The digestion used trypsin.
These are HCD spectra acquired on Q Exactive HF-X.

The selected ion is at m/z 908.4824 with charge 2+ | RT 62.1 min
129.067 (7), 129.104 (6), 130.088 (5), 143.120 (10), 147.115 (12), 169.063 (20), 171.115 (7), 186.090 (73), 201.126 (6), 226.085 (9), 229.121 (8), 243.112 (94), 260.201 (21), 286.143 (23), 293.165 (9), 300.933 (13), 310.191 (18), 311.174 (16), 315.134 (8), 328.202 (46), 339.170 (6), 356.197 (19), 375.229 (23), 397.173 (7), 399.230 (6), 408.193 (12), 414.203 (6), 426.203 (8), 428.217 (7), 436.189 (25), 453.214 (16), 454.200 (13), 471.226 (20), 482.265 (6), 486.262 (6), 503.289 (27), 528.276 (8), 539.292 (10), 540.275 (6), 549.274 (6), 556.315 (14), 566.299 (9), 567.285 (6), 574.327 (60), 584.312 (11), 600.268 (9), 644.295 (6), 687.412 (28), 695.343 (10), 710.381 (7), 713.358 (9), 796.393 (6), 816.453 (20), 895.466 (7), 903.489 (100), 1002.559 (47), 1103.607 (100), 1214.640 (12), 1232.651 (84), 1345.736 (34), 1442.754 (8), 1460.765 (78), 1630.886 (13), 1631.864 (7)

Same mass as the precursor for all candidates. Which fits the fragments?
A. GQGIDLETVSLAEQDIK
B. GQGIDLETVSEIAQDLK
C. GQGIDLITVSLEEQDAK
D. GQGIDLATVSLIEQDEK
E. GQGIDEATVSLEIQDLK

The peptide is GQGIDLETVSEIAQDLK (B). Count of matched b and y ions: 18 for A, 20 for B, 10 for C, 10 for D and 12 for E.

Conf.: near certain, 99%
Ions assigned: [(147.115, "y1 +K"), (260.201, "y2 +L"), (375.229, "y3 +D"), (503.289, "y4 +Q"), (574.327, "y5 +A"), (687.412, "y6 +I"), (816.453, "y7 +E"), (903.489, "y8 +S"), (1002.559, "y9 +V"), (1103.607, "y10 +T"), (1232.651, "y11 +E"), (1345.736, "y12 +L"), (1460.765, "y13 +D"), (1630.886, "y15 +GI"), (186.090, "b2 +GQ"), (243.112, "b3 +G"), (356.197, "b4 +I"), (471.226, "b5 +D"), (584.312, "b6 +L"), (713.358, "b7 +E"), (129.104, "y1-H2O"), (130.088, "y1-NH3"), (486.262, "y4-NH3"), (556.315, "y5-H2O"), (1214.640, "y11-H2O"), (1442.754, "y13-H2O"), (169.063, "b2-NH3"), (226.085, "b3-NH3"), (339.170, "b4-NH3"), (453.214, "b5-H2O"), (454.200, "b5-NH3"), (566.299, "b6-H2O"), (567.285, "b6-NH3"), (695.343, "b7-H2O"), (796.393, "b8-H2O"), (895.466, "b9-H2O"), (328.202, "a4"), (143.120, "GI-CO internal"), (171.115, "GI internal"), (201.126, "TV internal"), (229.121, "ID internal"), (286.143, "GID internal"), (315.134, "AQD internal"), (399.230, "GIDL internal"), (414.203, "QGID internal"), (428.217, "IAQD internal")]